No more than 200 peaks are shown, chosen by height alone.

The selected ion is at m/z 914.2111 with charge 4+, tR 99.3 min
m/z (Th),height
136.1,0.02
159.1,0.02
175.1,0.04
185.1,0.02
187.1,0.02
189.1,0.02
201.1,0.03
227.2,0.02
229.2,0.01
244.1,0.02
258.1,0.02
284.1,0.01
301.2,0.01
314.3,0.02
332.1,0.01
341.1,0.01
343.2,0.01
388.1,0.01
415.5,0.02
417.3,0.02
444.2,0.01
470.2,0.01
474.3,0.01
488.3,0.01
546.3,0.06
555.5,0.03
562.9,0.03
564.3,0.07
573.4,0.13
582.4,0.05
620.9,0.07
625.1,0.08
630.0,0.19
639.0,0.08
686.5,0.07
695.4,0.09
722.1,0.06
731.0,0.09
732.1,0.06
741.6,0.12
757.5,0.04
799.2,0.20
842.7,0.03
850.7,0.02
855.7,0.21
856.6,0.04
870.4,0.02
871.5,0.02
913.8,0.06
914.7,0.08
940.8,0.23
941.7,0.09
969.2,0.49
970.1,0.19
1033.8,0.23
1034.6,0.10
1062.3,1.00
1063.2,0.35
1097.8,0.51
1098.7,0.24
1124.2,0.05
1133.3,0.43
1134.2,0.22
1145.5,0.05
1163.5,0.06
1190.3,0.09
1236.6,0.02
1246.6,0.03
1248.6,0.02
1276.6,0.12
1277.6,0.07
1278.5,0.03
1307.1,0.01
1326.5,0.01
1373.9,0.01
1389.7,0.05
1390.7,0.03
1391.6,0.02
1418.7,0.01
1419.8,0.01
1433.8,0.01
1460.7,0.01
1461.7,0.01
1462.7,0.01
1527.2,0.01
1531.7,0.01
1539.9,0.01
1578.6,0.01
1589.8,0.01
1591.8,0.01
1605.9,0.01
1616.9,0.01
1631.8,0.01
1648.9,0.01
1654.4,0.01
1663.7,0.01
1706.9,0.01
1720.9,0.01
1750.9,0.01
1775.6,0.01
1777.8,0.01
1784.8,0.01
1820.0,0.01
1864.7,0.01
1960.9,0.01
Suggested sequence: TSSEDLRDATSLLAAGEGGLLDEVEPLRPDELER, probability 99%
PTMs: none
Chemical formula: C153H253N43O60
Monoisotopic mass: 3652.8068 Da
Bonds covered: 14 of 33
Protein's organism: Mus musculus
Measured neutral mass: 3652.815 Da
Labelled peaks: 175.1: y1, 258.1: b3-H2O, 546.3: y4, 562.9: y9^2, 582.4: b11^2, 630.0: b12-H2O^2, 639.0: b12^2, 695.4: b13^2, 731.0: b14^2, 741.6: y12^2, 799.2: y13^2, 855.7: y14^2, 940.8: y16^2, 969.2: y17^2, 1033.8: y18^2, 1062.3: y19^2, 1097.8: y20^2, 1124.2: y21-H2O^2, 1133.3: y21^2, 1145.5: b11-H2O, 1163.5: b11, 1246.6: y23^2, 1276.6: b12, 1277.6: b12 M+1, 1389.7: b13, 1390.7: b13 M+1

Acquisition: Biological source: Mus musculus. Recorded for this sample: strain: TX1072 female embryonic stem cell line or derived clone; material: embryonic stem cell nuclear extract; extract: anti-FLAG immunoprecipitation, on-bead digest. Digestion was done with trypsin. The instrument was Orbitrap Fusion, and the fragmentation method was HCD. Low-resolution MS/MS; allow 0.5 m/z on fragment masses.